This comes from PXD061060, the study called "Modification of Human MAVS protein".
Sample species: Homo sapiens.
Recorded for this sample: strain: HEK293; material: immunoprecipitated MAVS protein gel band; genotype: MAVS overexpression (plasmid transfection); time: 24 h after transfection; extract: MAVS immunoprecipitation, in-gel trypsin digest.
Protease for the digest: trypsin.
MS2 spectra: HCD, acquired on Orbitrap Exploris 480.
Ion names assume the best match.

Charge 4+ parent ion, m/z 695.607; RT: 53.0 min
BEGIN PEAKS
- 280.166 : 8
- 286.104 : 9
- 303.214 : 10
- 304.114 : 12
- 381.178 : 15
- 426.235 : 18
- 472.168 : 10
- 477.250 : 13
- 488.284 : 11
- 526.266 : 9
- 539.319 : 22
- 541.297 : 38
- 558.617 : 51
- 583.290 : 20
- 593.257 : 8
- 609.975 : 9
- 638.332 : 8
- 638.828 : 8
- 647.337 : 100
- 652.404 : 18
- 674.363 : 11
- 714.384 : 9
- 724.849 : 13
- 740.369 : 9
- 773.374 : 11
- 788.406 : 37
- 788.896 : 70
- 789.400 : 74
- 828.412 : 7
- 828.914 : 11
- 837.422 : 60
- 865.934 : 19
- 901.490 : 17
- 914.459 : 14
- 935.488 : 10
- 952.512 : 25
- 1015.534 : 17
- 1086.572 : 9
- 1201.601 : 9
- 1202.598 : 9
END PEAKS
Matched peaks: 280.17 = b3-H2O, 303.21 = y2, 381.18 = internal PPAD, 426.24 = b4, 526.27 = y15+++, 539.32 = b5, 541.30 = y10++, 558.62 = y16+++, 593.26 = internal PPADPD, 609.98 = y18+++, 638.33 = y12-H2O++, 638.83 = y12-NH3++, 647.34 = y12++, 652.40 = b6, 714.38 = y6, 740.37 = y14++, 788.90 = y15++, 789.40 = y15++ M+1, 828.41 = y16-H2O++, 828.91 = y16-NH3++, 837.42 = y16++, 865.93 = y17++, 914.46 = y18++, 935.49 = b9-NH3, 952.51 = b9
Assignment: PSIQLLEGNPGPPADPDGGPRPQADRK, probability 0.90
Modifications: none
Calculated mass: 2778.4049 Da
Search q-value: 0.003
Protein: Mitochondrial antiviral-signaling protein (MAVS, Q7Z434)
Protein positions: 474-500
Organism: Homo sapiens